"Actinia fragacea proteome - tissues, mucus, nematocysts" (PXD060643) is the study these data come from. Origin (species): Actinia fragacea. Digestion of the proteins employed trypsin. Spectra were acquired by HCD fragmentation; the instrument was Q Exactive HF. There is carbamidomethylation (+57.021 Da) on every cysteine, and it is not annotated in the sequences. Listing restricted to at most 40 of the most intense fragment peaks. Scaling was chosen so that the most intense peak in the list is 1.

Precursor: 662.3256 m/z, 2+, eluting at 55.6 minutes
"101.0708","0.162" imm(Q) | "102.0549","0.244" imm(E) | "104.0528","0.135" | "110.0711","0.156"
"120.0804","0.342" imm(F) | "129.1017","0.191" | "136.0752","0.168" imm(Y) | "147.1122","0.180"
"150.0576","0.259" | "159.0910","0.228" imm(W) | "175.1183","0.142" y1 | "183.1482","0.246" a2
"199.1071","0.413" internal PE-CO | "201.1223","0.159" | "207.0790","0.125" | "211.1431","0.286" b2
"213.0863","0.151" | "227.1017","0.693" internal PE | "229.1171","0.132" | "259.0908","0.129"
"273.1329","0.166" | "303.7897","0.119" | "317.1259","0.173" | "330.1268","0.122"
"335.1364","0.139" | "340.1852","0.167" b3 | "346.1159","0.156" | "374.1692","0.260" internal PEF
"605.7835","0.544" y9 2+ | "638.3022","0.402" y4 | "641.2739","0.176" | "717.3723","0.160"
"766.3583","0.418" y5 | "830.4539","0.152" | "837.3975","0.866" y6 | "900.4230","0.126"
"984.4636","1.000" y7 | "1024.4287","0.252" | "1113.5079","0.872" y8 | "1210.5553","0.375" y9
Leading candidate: LPEFAQWNYR [high, 99%]
PTMs: none
Chemical formula: C63H86N16O16
Calculated mass: 1322.6408 Da
Precursor error: -3.1 ppm
Intensity explained: 70%
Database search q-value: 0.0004
Order not shown by the fragments: W7-Y9